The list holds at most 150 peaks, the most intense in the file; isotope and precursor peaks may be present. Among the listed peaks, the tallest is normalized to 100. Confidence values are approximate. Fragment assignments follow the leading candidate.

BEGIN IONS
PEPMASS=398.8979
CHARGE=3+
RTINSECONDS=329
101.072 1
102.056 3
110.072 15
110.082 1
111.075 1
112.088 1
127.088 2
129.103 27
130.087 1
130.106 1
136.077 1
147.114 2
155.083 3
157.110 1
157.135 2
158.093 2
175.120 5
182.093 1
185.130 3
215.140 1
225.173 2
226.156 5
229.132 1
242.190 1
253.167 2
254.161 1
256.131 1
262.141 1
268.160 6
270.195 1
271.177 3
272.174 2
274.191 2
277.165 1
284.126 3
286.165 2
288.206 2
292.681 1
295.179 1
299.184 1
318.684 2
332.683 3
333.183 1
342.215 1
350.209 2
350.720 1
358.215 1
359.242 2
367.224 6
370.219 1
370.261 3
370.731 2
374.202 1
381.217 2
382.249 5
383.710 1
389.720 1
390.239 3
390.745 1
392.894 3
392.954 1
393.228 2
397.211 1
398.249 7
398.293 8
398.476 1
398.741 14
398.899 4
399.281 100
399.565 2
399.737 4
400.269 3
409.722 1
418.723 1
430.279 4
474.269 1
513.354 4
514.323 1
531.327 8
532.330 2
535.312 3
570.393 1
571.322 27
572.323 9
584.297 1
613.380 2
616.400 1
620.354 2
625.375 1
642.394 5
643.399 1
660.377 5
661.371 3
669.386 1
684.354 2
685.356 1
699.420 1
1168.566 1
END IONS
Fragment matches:
102.056,immonium E
110.072,immonium H
111.075,immonium H 13C
112.088,immonium R-NH3
157.110,y1-H2O
158.093,y1-NH3
175.120,y1
229.132,y2-NH3
268.160,b5^2
299.184,b3
332.683,b6^2
333.183,b6^2 13C
342.215,y3-NH3
359.242,y3
374.202,b7-H2O^2
392.894,precursor-H2O^3
393.228,precursor-H2O^3 13C
398.899,precursor^3
409.722,b8-H2O^2
418.723,b8^2
430.279,y4
531.327,y5
532.330,y5 13C
535.312,b5
660.377,y6
Sequence: RAAVHETALAR, 0.99
Modifications: none | Formula: C50H87N19O15 | Theoretical neutral mass: 1193.6629 Da | Share of listed intensity explained: 20% | Bonds covered: 6 of 10 | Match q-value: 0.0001 | Protein: Ribonuclease M5 (rnmV, A0A8S0XUZ1) | Location: 186-196 | Taxon: Acididesulfobacillus acetoxydans | Stretches of unproven order: R1-A3, V4-H5, L9-A10

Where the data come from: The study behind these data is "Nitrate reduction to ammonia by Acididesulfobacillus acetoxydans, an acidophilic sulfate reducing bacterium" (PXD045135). The sample derives from Acididesulfobacillus acetoxydans. Sample details: strain: DSM 29876; material: cells; medium: anoxic basal medium with glycerol and yeast extract; time: mid-exponential phase; treatment: sulfate as electron acceptor (20 mM sulfate). The protease here was trypsin. Spectra from Orbitrap Exploris 480, fragmentation method HCD.